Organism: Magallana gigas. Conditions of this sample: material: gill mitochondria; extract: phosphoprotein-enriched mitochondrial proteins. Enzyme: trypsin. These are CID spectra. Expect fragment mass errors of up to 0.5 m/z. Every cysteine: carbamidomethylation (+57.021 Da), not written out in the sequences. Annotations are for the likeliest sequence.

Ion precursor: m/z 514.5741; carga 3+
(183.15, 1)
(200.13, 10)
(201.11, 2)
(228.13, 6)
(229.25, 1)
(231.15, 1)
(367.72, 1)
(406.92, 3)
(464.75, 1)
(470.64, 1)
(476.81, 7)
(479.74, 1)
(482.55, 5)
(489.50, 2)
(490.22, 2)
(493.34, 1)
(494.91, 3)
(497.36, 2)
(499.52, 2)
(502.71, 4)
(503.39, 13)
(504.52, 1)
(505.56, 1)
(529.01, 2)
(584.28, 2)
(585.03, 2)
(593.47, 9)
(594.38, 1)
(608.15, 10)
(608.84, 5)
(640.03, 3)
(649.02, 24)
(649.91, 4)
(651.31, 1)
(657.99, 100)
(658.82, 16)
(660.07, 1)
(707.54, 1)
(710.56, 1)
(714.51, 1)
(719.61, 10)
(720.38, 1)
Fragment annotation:
mz,ion
406.92,y7++
529.01,y9++ +ED
593.47,y10++ +E
657.99,y11++ +E
476.81,y12+++ +I
228.13,b2+ +NI
649.02,y11-H2O++
200.13,a2+
Candidates:
1. NIEEEDSHEKPSK 0.90
Modifications: none
Monoisotopic mass: 1540.7005 Da
Precursor error: -0.0 ppm
Matched intensity: 60%
Bonds covered: 5 of 12
Stretches of unproven order: E5-D6, S7-K13